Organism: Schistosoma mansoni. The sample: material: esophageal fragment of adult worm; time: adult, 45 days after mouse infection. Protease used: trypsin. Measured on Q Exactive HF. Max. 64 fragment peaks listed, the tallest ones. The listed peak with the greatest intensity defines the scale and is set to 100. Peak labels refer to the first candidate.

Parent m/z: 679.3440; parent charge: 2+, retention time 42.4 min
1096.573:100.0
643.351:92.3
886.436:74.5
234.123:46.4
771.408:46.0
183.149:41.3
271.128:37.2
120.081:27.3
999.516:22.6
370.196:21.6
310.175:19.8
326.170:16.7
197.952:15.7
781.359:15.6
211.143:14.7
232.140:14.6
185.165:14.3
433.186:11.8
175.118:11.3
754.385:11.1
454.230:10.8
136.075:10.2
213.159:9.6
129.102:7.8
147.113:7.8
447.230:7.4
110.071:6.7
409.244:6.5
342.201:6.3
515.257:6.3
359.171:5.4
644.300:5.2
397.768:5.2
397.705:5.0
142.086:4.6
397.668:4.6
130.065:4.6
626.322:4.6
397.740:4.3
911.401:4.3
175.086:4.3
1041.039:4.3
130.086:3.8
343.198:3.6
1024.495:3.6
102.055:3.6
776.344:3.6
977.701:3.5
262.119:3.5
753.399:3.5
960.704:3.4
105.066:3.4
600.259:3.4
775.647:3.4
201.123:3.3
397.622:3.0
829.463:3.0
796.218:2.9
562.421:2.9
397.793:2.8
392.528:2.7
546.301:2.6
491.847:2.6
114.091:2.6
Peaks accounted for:
- imm. F, 120.081
- y1, 175.118
- internal-PI-CO, 183.149
- internal-PI, 211.143
- a2, 234.123
- b2, 262.119
- internal-PID, 326.170
- b3, 359.171
- y4, 447.230
- internal-PIDQ, 454.230
- y5, 546.301
- y6-NH3, 626.322
- y6, 643.351
- y7-H2O, 753.399
- y7-NH3, 754.385
- y7, 771.408
- y8, 886.436
- y9, 999.516
- y10, 1096.573
Call: NFPIDQPVGSQR, probability 0.99
Mods: none
Elemental formula: C59H92N18O19
Monoisotopic mass: 1356.6786 Da
Matched intensity: 63%
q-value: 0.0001
Order not shown by the fragments: N1-F2, G9-Q11